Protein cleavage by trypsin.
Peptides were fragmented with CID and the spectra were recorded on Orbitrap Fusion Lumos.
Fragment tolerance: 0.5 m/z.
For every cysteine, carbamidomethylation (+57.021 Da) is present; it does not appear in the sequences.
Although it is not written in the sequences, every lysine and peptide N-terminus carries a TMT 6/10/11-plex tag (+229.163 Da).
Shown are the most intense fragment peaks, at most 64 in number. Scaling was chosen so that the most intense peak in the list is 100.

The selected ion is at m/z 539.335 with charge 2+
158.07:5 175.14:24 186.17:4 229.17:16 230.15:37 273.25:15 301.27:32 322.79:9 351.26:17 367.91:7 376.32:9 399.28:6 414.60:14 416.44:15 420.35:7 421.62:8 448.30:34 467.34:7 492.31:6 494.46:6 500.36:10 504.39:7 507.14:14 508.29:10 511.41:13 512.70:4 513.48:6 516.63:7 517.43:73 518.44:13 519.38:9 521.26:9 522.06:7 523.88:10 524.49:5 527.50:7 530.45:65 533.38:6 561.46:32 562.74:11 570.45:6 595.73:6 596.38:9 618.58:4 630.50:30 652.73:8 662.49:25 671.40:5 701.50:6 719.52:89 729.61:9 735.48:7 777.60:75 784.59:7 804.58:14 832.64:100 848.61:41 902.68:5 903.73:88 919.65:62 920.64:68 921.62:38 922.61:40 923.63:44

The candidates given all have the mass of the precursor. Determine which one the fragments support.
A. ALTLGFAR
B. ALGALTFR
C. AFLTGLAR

The answer is C. Matches (b and y ions) = 6 for A, 5 for B and 12 for C.

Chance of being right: 99%
Fragment annotation: y1 175.14, y2-NH3 229.17, a1 273.25, b1 301.27, y4-NH3 399.28, y4 416.44, a2 420.35, b2 448.30, y5-NH3 500.36, y5 517.43, y5 iso1 518.44, p-H2O++ 530.45, a3 533.38, b3 561.46, y6 630.50, b4 662.49, b5-H2O 701.50, b5 719.52, y7 777.60, a6 804.58, b6 832.64, b7 903.73